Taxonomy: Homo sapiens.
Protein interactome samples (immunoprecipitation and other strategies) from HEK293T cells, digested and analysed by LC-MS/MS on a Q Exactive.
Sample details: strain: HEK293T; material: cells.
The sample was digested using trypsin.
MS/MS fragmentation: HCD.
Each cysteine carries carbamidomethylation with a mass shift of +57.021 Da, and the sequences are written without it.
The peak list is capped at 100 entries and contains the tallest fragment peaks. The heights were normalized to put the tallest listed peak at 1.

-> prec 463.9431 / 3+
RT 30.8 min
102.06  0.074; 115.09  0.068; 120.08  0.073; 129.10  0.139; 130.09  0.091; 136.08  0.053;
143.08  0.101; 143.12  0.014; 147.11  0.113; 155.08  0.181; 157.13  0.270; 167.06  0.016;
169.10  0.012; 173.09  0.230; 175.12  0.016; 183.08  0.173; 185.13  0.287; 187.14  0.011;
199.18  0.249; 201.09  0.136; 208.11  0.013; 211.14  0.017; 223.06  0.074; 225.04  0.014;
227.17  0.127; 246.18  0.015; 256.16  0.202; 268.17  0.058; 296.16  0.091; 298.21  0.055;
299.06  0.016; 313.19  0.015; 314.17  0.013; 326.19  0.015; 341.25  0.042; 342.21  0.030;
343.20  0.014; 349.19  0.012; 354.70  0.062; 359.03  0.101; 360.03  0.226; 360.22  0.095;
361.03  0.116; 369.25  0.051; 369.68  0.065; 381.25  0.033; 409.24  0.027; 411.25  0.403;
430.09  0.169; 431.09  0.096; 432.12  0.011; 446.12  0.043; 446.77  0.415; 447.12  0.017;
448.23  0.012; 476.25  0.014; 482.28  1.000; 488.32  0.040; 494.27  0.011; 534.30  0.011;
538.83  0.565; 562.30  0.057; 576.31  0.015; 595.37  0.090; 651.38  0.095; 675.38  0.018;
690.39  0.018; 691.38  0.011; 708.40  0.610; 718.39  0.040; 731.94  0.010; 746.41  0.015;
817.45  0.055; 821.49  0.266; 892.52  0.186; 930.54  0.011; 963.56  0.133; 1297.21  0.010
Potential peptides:
* EALLAALGYKNVK [99%]
Mods: none
Organism: Homo sapiens
Order not shown by the fragments: E1-A2
Interpreted peaks:
y(9)(2+)	482.28
y(6)	708.40
y(10)(2+)	538.83
y(8)(2+)	446.77
y(7)(2+)	411.25
int(AL)	185.13
int(AL-CO)	157.13
y(7)	821.49
int(LL-CO)	199.18
a(2)	173.09
int(LAA)	256.16
y(8)	892.52
b(2)-H2O	183.08
y(1)-H2O	129.10
b(2)	201.09
y(9)	963.56
int(LL)	227.17
y(1)	147.11
int(AA)	143.08
y(5)	651.38
y(3)	360.22
b(3)-H2O	296.16
y(1)-NH3	130.09
y(11)(2+)	595.37
a(1)	102.06
int(AA-CO)	115.09
y(6)(2+)	354.70
int(ALL)	298.21
imm. Y	136.08
int(ALLA)	369.25
y(4)	488.32
y(3)-H2O	342.21
b(4)-H2O	409.24
y(5)(2+)	326.19
int(AALG)	313.19
y(2)	246.18
y(3)-NH3	343.20
b(3)	314.17
int(GYK)	349.19
y(6)-NH3	691.38